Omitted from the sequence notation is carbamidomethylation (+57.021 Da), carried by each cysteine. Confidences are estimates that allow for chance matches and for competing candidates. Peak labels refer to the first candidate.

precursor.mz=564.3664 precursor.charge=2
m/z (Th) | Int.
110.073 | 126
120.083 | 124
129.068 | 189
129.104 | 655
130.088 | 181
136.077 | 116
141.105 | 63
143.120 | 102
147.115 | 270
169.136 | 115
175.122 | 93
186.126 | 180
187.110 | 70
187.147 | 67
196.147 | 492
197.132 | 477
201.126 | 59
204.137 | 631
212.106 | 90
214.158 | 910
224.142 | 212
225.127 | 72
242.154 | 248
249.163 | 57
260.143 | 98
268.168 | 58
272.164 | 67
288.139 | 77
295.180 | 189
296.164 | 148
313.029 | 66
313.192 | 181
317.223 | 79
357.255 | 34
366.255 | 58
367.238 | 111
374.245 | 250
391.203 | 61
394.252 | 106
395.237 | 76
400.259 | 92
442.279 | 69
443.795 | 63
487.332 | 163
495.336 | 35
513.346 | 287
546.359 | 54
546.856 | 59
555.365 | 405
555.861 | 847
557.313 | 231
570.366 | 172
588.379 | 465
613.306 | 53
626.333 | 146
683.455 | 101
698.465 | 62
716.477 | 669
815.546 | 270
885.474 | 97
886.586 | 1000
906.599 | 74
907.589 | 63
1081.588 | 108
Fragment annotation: {"147.115": "y(1) +K", "204.137": "y(2) +G", "317.223": "y(3) +I", "374.245": "y(4) +G", "487.332": "y(5) +L", "588.379": "y(6) +T", "716.477": "y(7) +K", "815.546": "y(8) +V", "886.586": "y(9) +A", "443.795": "y(9)^2", "242.154": "b(2) +QI", "313.192": "b(3) +A", "129.104": "y(1)-H2O", "130.088": "y(1)-NH3", "186.126": "y(2)-H2O", "187.110": "y(2)-NH3", "570.366": "y(6)-H2O", "698.465": "y(7)-H2O", "224.142": "b(2)-H2O", "225.127": "b(2)-NH3", "295.180": "b(3)-H2O", "296.164": "b(3)-NH3", "394.252": "b(4)-H2O", "395.237": "b(4)-NH3", "906.599": "b(9)-H2O", "214.158": "a(2)", "555.365": "p-H2O^2", "555.861": "p-NH3^2", "272.164": "internal-TLG", "400.259": "internal-AVKT"}
Best candidate: QIAVKTLGIGK (prob. 0.99)
Elemental formula: C51H94N14O14; Calculated mass: 1126.7074 Da; Error: +9.6 ppm; Matched intensity: 69%; Source protein: Glucose-fructose oxidoreductase domain-containing protein 1 (GFOD1, Q9NXC2); Protein positions: 78-88; Protein's organism: Homo sapiens; Neutral mass: 1126.718 Da; Order not shown by the fragments: Q1-I2

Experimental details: organism=Homo sapiens. The protease used was trypsin. Fragmentation | HCD.